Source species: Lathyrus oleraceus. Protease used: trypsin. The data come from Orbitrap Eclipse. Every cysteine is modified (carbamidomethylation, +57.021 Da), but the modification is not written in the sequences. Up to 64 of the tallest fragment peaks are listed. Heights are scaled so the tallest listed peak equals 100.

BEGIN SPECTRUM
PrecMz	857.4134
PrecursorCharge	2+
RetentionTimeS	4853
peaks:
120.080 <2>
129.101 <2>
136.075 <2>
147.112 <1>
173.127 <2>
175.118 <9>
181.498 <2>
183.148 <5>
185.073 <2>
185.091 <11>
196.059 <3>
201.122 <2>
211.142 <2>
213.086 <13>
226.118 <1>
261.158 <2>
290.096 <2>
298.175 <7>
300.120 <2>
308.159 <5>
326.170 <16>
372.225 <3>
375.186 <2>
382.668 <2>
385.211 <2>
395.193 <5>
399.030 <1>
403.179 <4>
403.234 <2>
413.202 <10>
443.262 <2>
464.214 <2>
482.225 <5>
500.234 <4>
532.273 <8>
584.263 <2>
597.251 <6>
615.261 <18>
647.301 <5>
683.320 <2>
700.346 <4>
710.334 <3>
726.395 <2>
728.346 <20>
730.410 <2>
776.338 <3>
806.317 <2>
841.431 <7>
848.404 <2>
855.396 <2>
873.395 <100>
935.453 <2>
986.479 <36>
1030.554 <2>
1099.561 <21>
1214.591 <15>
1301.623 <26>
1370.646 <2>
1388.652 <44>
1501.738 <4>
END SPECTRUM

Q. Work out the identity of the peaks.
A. y1 +R (175.12); y3 +LD (403.23); y4 +E (532.27); y5 +D (647.30); y6 +E (776.34); y7 +P (873.40); y8 +I (986.48); y9 +I (1099.56); y10 +D (1214.59); y11 +S (1301.62); y12 +S (1388.65); y13 +I (1501.74); b2 +DP (213.09); b3 +I (326.17); b4 +S (413.20); b5 +S (500.23); b6 +D (615.26); b7 +I (728.35); b8 +I (841.43); y12-H2O (1370.65); b3-H2O (308.16); b4-H2O (395.19); b5-H2O (482.23); b6-H2O (597.25); b7-H2O (710.33); a2 (185.09); a3 (298.18); a7 (700.35); precursor-H2O²⁺ (848.40); internal-IS-CO (173.13); internal-IS (201.12); internal-SSD (290.10); internal-ISSD (403.18)

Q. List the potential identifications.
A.
#1 DPISSDIIPEDELDR (confidence 0.99)

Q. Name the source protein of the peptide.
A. Protein Ycf2 (ycf2, D5MAH4, Pisum sativum), residues 1253 to 1267 (other genes whose proteins hold it: 2).

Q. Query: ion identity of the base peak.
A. Assignment for m/z 873.395: y7, i.e. the last 7 residues (PEDELDR), charge 1+.

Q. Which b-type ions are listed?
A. b2, b3, b4, b5, b6, b7 and b8.